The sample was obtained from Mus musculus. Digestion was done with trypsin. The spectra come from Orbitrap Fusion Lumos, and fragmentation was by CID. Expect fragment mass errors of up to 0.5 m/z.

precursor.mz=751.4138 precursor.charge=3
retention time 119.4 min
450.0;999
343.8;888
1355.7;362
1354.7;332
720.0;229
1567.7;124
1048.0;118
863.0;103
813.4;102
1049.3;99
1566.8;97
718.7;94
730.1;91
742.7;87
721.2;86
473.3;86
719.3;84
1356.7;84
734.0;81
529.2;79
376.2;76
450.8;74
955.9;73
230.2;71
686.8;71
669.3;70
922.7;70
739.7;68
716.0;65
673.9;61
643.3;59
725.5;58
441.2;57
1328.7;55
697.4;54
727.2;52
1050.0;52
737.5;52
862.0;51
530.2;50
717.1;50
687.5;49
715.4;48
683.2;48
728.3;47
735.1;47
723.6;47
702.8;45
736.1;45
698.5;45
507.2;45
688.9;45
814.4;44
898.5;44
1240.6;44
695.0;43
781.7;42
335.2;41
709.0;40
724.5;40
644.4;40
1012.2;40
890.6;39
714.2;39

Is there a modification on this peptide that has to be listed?
Yes, modified as follows: a TMT 6/10/11-plex tag on the N-terminus and a TMT 6/10/11-plex tag on K17.

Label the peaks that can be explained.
{"376.2": "y1", "343.8": "y4^2+", "898.5": "y6", "450.0": "y6^2+", "507.2": "y7^2+", "529.2": "b3", "643.3": "b4", "813.4": "b6", "1354.7": "b11", "1566.8": "b13", "683.2": "b5-17", "814.4": "b6 isotope"}

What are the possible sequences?
[+229.1629]-LGENGLPISEDPDGPRK[+229.1629] [99%]

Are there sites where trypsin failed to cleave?
No cut occurred after R16, so the count is 1.

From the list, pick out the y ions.
y1, y4, y6 and y7.

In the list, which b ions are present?
b3, b4, b6, b11 and b13.